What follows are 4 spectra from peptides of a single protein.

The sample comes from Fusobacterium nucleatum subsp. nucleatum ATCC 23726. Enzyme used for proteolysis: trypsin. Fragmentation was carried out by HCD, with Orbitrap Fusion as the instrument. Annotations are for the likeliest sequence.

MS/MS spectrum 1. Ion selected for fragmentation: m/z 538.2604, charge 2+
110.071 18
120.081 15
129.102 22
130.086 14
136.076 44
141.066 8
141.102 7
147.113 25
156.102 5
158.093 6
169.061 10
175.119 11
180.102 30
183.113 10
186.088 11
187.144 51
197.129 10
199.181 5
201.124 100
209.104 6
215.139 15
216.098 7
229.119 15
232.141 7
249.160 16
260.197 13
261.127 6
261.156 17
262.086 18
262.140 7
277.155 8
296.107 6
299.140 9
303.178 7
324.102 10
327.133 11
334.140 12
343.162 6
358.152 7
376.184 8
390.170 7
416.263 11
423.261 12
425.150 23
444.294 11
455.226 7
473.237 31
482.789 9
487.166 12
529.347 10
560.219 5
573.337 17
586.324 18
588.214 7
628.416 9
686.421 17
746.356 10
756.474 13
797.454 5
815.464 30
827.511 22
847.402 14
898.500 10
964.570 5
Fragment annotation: 129.10: y1-H2O, 130.09: y1-NH3, 136.08: immonium Y, 147.11: y1, 201.12: a2, 229.12: b2, 260.20: y2, 423.26: y3, 425.15: int. TC[Carbamidomethyl]Y, 487.17: int. C[Carbamidomethyl]YY, 586.32: y4, 588.21: int. TC[Carbamidomethyl]YY, 746.36: y5, 847.40: y6
Proposed peptide: DLTC[Carbamidomethyl]YYIK (0.99)

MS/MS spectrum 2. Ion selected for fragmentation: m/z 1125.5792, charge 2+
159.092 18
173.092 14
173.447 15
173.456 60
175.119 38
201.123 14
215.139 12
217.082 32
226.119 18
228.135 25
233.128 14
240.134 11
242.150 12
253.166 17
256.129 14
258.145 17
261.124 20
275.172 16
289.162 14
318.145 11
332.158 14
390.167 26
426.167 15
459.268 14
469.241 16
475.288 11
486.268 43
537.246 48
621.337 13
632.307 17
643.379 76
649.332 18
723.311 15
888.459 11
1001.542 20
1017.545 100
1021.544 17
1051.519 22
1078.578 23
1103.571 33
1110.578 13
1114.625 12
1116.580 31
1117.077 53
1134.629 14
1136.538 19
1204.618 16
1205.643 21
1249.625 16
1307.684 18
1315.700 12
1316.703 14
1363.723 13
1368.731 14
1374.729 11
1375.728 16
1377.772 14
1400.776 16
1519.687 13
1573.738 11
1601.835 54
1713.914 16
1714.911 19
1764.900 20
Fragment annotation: 175.12: y1, 201.12: int. IS, 217.08: b2, 233.13: int. YP-CO, 240.13: int. PAA, 261.12: int. YP, 332.16: y3-NH3, 469.24: b4-NH3, 486.27: b4, 537.25: y5, 621.34: a5, 632.31: b5-NH3, 649.33: b5, 723.31: y7, 888.46: b8, 1001.54: b9, 1017.55: y19^2, 1114.63: b10, 1116.58: precursor-H2O^2, 1117.08: precursor-NH3^2, 1136.54: y11, 1249.63: y12, 1315.70: b12, 1316.70: b12+i, 1601.84: y16, 1713.91: b16, 1714.91: b16+i, 1764.90: y17
Proposed peptide: SELRYPAAIISNVLGEGMSSR (0.99)

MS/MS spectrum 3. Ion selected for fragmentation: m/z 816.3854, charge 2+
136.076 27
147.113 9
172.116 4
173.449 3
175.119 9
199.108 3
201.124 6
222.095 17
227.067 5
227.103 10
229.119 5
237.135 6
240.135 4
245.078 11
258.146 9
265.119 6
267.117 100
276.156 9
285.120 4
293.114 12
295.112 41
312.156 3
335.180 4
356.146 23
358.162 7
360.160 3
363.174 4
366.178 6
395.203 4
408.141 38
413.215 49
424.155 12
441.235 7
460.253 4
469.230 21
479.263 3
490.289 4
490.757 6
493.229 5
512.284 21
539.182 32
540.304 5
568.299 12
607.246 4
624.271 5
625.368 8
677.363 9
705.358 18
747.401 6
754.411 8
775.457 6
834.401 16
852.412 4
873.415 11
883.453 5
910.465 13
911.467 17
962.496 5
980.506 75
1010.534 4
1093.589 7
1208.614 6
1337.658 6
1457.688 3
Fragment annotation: 136.08: immonium Y, 147.11: y1, 199.11: int. PE-CO, 201.12: int. DI-CO, 227.07: int. ED-H2O, 227.10: int. PE, 229.12: int. DI, 237.14: int. VH, 245.08: int. ED, 258.15: y2-H2O, 265.12: int. YE-CO, 267.12: a2, 276.16: y2, 293.11: int. YE, 295.11: b2, 356.15: int. PEE, 358.16: int. EDI, 366.18: int. VHE, 395.20: y3-H2O, 408.14: int. YED, 413.22: y3, 424.16: b3, 469.23: int. IPEE, 479.26: int. EIVH, 490.76: y8^2, 512.28: y4, 539.18: b4, 568.30: int. PEEIV, 625.37: y5, 705.36: int. PEEIVH, 754.41: y6, 883.45: y7, 962.50: y8-H2O, 980.51: y8, 1093.59: y9, 1208.61: y10, 1337.66: y11
Proposed peptide: MYEDIPEEIVHEK (0.99)

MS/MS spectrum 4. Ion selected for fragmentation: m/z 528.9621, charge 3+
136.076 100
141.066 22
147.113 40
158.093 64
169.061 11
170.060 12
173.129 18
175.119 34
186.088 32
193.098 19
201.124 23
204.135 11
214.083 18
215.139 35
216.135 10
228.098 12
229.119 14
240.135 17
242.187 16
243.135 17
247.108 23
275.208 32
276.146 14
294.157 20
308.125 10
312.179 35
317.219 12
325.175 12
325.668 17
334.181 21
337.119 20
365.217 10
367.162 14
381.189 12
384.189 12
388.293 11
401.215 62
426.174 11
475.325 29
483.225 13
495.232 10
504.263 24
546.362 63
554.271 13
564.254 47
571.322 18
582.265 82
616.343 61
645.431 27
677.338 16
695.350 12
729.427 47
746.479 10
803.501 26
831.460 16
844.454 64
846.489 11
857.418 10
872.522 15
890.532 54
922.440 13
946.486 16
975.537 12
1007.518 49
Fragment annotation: 147.11: y1, 275.21: y2, 276.15: b3-H2O, 294.16: b3, 381.19: b4, 388.29: y3, 426.17: int. HSNS, 475.33: y4, 495.23: b5, 546.36: y5, 554.27: a6, 564.25: b6-H2O, 582.27: b6, 645.43: y6, 677.34: b7-H2O, 695.35: b7, 746.48: y7, 803.50: y8, 872.52: y9-H2O, 890.53: y9, 922.44: b10-H2O
Proposed peptide: GVHSNSISGTVASLKK (0.99)
Probably co-isolated: NASSGYYDLSKPER, charge 3, m/z 529.59; its peaks: 175.12: y1, 186.09: b2, 401.22: y3, 616.34: y5, 729.43: y6, 844.45: y7, 1007.52: y8

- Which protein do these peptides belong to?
  Peptidase M16 inactive domain protein (HMPREF0397_0164, D5RAC9).

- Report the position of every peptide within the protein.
  DLTCYYIK (84-91), MYEDIPEEIVHEK (131-143), GVHSNSISGTVASLKK (151-166), SELRYPAAIISNVLGEGMSSR (251-271).

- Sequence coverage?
  Sequence coverage: 58/408 residues, 14%.